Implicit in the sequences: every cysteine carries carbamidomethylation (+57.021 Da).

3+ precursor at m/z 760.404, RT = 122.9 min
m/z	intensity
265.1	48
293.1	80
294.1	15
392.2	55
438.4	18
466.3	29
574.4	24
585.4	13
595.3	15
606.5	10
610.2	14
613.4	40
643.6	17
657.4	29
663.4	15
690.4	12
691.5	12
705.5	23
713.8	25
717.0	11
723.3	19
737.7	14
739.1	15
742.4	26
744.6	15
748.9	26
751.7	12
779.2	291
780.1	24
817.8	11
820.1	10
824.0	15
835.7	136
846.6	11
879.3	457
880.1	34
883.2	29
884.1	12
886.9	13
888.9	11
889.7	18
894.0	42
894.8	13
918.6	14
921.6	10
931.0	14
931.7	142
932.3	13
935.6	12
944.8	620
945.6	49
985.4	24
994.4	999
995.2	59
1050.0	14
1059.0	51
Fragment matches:
y14++	779.2
y15++	835.7
y16++	879.3
y17++	944.8
y18++	994.4
b2	293.1
b3	392.2
b10++	574.4
a2	265.1
Best match: YEVMSIPTLIVFKDGQPVDK, secure
Modified residues: none
Matched intensity: 72%
Bonds covered: 6 of 19
Precursor neutral mass: 2278.190 Da

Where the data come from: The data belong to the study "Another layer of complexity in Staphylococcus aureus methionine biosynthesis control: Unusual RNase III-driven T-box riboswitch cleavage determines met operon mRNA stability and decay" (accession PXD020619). Species sampled: Staphylococcus aureus subsp. aureus str. Newman. The protein sample was treated with trypsin for digestion. Fragmented using CID. Fragment m/z values are accurate only to about 0.5.